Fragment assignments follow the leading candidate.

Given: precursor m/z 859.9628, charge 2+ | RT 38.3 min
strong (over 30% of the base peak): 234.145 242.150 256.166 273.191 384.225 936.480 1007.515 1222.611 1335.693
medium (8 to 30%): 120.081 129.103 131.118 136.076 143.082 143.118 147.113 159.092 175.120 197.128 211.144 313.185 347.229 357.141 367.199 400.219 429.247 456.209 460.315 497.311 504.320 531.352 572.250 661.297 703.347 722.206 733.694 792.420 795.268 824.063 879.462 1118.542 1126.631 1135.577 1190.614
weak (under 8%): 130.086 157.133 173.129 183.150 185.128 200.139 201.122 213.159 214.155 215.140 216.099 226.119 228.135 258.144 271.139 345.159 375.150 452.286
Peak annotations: 242.150 internal-LQ, 1222.611 y12, 384.225 b4, 936.480 y9, 256.166 b3, 1007.515 y10, 1335.693 y13, 234.145 y2, 129.103 y1-H2O, 313.185 internal-ALQ, 460.315 y4, 1135.577 y11, 147.113 y1, 792.420 y7, 531.352 y5, 347.229 y3, 1118.542 y11-NH3, 497.311 b5, 367.199 b4-NH3, 400.219 internal-ISQA, 879.462 y8, 143.082 b2, 173.129 internal-IS-CO, 214.155 internal-LQ-CO, 201.122 internal-IS, 216.099 internal-SQ, 185.128 internal-AL, 130.086 y1-NH3, 157.133 internal-AL-CO
ID: AALQISQAGSSC[Propionamide]ALLSK
Conf.: 75%
Competing matches: anything else (prob. 25%)
Neutral mass: 1717.911 Da

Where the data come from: The proteins had been digested by trypsin. Acquisition: HCD on Q Exactive HF.